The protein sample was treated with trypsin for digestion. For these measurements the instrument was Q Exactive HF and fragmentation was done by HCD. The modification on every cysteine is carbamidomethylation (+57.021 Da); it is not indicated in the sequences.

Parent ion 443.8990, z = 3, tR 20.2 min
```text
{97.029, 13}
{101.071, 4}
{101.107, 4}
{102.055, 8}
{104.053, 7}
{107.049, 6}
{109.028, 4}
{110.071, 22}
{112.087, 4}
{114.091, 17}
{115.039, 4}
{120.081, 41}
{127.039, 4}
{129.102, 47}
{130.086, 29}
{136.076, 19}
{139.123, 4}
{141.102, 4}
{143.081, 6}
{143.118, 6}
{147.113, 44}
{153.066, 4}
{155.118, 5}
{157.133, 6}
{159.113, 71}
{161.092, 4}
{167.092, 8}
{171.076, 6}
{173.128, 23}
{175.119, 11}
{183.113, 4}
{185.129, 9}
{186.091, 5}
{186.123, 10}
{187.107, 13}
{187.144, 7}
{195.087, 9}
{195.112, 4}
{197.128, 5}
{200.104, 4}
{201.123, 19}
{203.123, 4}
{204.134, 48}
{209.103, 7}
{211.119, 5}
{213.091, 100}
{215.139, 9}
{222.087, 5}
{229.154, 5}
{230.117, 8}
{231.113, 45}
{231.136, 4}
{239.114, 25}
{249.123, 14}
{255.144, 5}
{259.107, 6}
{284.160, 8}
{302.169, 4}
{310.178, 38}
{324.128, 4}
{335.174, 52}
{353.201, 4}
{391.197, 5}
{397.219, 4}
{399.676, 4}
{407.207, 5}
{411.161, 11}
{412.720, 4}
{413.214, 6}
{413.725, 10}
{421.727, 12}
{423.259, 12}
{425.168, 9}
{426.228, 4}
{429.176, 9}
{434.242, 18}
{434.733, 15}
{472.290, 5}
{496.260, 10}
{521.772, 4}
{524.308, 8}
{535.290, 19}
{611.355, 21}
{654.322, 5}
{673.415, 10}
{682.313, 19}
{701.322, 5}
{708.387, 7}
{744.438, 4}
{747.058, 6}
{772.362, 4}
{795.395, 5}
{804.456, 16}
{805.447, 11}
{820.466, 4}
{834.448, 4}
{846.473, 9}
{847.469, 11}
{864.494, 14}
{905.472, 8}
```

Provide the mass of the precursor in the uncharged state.
1328.675 Da, obtained as 3 × (m/z − 1.00728).

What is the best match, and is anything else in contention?
1) SVTHAN[Deamidated]ALTVMGK | high

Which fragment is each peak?
101.11 (imm K); 104.05 (imm M); 110.07 (imm H); 129.10 (y1-H2O); 130.09 (y1-NH3); 147.11 (y1); 159.11 (a2); 186.12 (y2-H2O); 187.11 (b2); 204.13 (y2); 324.13 (int(HAN[Deamidated])); 335.17 (y3); 407.21 (b4-H2O); 434.24 (y4); 521.77 (y10(2+)); 535.29 (y5); 654.32 (a7); 682.31 (b7); 795.40 (b8); 834.45 (y8); 905.47 (y9)